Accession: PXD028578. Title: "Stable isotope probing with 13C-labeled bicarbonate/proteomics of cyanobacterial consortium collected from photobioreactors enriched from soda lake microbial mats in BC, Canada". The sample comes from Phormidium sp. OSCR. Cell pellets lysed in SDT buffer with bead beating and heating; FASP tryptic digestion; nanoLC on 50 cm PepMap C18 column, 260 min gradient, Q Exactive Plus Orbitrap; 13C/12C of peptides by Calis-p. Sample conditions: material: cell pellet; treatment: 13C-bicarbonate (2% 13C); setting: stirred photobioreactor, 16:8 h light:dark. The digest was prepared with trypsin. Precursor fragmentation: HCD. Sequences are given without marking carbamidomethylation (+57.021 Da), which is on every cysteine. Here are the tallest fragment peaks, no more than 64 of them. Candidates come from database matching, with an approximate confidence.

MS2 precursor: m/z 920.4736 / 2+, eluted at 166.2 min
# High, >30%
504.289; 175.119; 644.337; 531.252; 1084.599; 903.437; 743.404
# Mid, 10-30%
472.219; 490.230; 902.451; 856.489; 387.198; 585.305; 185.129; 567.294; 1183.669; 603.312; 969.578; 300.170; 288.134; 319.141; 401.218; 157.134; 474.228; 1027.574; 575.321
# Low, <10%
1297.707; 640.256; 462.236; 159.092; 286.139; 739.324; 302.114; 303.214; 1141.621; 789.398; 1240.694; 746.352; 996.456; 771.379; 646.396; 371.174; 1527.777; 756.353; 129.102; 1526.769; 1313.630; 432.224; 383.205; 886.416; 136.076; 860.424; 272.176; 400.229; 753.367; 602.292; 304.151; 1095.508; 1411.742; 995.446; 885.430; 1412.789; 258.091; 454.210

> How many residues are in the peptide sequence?
Its length is 17 residues.

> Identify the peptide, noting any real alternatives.
- LAEDNNVDLLVLGSPDR, 0.99

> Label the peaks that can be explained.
{"175.119": "y1", "387.198": "y3", "474.228": "y4", "531.252": "y5", "644.337": "y6", "743.404": "y7", "856.489": "y8", "969.578": "y9", "1084.599": "y10", "1183.669": "y11", "1297.707": "y12", "1411.742": "y13", "1526.769": "y14", "185.129": "b2", "756.353": "b7", "640.256": "b6-NH3", "739.324": "b7-NH3", "157.134": "a2", "1527.777": "y14 13C"}

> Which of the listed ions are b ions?
b2 and b7.

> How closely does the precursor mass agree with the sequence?
The mass error is -2.6 ppm, as the calculated m/z is 920.4760.